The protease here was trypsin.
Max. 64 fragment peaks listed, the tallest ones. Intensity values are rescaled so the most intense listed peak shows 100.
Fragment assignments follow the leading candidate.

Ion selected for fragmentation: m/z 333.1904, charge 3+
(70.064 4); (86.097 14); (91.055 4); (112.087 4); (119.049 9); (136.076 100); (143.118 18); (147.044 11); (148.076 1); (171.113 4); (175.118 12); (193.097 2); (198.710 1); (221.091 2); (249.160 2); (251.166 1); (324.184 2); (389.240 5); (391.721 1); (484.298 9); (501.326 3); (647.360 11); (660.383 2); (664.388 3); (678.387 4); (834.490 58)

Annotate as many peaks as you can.
136.08: imm. Y | 834.49: y7 | 143.12: internal GL-28 | 86.10: imm. L/I | 175.12: y1 | 647.36: y5-17 | 484.30: y4-17 | 389.24: y6^2+ | 171.11: internal GL | 112.09: imm. R-17 | 501.33: y4 | 664.39: y5 | 193.10: a2 | 324.18: y5-17^2+ | 221.09: b2 | 251.17: y4^2+

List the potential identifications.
{"YGLYGLRR": 0.99}

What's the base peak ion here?
m/z 136.076 represents imm. Y, namely the immonium ion of tyrosine.

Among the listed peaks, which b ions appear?
b2.

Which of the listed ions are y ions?
y1, y4, y5, y6 and y7.

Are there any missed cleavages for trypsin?
1 found, after R7.